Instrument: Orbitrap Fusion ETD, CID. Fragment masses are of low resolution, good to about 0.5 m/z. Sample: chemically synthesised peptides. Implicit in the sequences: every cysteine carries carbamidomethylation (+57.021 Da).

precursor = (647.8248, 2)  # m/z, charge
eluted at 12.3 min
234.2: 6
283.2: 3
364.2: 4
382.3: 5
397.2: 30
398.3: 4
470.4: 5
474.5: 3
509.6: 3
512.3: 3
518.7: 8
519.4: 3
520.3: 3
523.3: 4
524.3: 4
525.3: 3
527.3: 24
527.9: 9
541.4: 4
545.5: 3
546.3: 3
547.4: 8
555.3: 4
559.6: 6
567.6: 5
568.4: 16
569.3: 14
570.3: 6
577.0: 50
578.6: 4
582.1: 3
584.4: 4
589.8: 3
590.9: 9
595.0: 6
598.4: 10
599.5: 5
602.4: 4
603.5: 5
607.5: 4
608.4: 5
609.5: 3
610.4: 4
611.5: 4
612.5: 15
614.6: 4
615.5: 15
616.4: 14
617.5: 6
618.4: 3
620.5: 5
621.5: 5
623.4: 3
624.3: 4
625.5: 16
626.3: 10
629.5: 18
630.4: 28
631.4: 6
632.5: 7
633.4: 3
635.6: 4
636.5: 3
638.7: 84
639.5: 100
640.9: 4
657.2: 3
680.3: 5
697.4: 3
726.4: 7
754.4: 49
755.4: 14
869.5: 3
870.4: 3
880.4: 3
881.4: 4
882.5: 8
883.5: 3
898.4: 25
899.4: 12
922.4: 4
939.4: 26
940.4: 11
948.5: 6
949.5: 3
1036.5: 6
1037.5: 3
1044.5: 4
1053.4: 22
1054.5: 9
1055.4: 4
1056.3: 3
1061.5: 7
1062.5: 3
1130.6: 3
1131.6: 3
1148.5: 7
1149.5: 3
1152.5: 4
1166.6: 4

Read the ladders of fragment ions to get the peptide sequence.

The precursor's neutral mass is 1293.635 Da, given m/z 647.8248 and charge 2+.

y fragments, read from the C-terminus, starting with one water and one proton (19.018):
y2 234.2: +215.2 = maybe K/Q + S, or N + T; order not shown
y3 397.2: +163.0 = Y
y4 512.3: +115.1 = D
y6 697.4: +185.1 = maybe A + N, or G + K/Q; order not shown
y7 754.4: +57.0 = G
y8 882.5: +128.1 = K/Q
y9 939.4: +56.9 = G
y10 1053.4: +114.0 = N
y11 1152.5: +99.1 = V
End of the y ladder to MH+: 142.1 = tentatively A + A

b ladder from the N-terminus, baseline proton = 1.007:
b ion 541.4: +540.4 = a gap of unknown composition
b ion 598.4: +57.0 = G
b ion 726.4: +128.0 = K/Q
b ion 898.4: +172.0 = maybe A + T, or D + G; order not shown
b ion 1061.5: +163.1 = Y
b ion 1148.5: +87.0 = S
Gap from the last b ion to MH+ - H2O: 128.1 = K/Q

Joining the ladders at b 726.4 and y 512.3: 56.9 = G

Together the steps give (142.1 Da)VNG(K/Q)G(K/Q)GDYS(K/Q), with each open stretch written as its mass.

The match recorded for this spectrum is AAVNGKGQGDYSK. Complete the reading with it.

AA weighs 142.074, for the gap of 142.1.
Whole peptide: calculated 1293.631 Da, measured 1293.635.

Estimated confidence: 99%
Identified fragments:
638.7,parent-H2O++
577.0,y11++
754.4,y7
397.2,y3
939.4,y9
898.4,b10
527.3,y10++
1053.4,y10
612.5,y12++
755.4,y7 M+1
899.4,b10 M+1
940.4,y9 M+1
598.4,b7
1054.5,y10 M+1
882.5,y8
726.4,b8
1061.5,b11
1148.5,b12
234.2,y2
1036.5,y10-NH3
680.3,y6-NH3
541.4,b6
881.4,b10-NH3
398.3,y3 M+1
524.3,b6-NH3
523.3,b6-H2O
1044.5,b11-NH3
1152.5,y11
922.4,y9-NH3
697.4,y6
512.3,y4
880.4,b10-H2O
1037.5,y10-NH3 M+1
883.5,y8 M+1
1062.5,b11 M+1
1149.5,b12 M+1
1131.6,b12-NH3
1130.6,b12-H2O